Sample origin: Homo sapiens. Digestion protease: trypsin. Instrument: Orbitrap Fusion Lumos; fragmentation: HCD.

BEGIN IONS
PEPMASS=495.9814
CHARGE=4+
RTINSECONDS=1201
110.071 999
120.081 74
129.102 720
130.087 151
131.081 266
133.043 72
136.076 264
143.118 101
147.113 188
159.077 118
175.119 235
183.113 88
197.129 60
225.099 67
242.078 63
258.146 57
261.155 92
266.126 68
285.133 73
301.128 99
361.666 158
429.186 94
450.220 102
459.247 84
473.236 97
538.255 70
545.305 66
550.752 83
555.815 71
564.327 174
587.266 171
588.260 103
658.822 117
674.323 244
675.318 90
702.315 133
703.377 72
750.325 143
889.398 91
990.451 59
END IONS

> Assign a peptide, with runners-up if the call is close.
SAYHQYLQTSQSHSSEK - 99%

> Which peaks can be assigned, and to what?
{"147.113": "y(1)", "450.220": "y(4)", "674.323": "y(6)", "889.398": "y(8)", "990.451": "y(9)", "159.077": "b(2)", "587.266": "b(5)", "750.325": "b(6)", "129.102": "y(1)-H2O", "130.087": "y(1)-NH3", "258.146": "y(2)-H2O", "285.133": "y(5)-H2O++", "550.752": "y(10)-H2O++", "538.255": "b(9)-NH3++", "131.081": "a(2)", "225.099": "internal SH", "266.126": "internal HQ", "301.128": "internal YH", "429.186": "internal YHQ", "110.071": "imm(H)", "136.076": "imm(Y)"}